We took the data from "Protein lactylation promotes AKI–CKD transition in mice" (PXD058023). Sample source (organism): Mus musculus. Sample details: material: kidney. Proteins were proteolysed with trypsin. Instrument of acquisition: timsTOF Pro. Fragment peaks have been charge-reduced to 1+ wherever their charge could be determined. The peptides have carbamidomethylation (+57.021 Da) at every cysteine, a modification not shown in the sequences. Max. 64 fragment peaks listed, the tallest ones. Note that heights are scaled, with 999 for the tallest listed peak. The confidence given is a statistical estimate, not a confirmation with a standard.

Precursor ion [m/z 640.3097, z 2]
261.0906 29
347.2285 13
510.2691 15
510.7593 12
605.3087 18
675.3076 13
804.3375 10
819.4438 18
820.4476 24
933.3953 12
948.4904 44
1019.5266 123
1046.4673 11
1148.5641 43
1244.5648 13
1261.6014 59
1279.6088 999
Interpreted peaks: y3 (347.2285); y5 (605.3087); y6 (819.4438); y7 (948.4904); y8 (1019.5266); y8^2 (510.2691); y9 (1148.5641); b2 (261.0906); b5 (675.3076); b6 (804.3375); b7 (933.3953); b8 (1046.4673); p (1279.6088)
Proposed sequence: MEAEK(+86.04)EELSK
ID confidence: highly likely
Mass error: +2.7 ppm; Cleavages seen: 8 of 9; Taxon: Mus musculus; Measured neutral mass: 1278.605 Da; Residues whose order the peaks leave open: S9-K10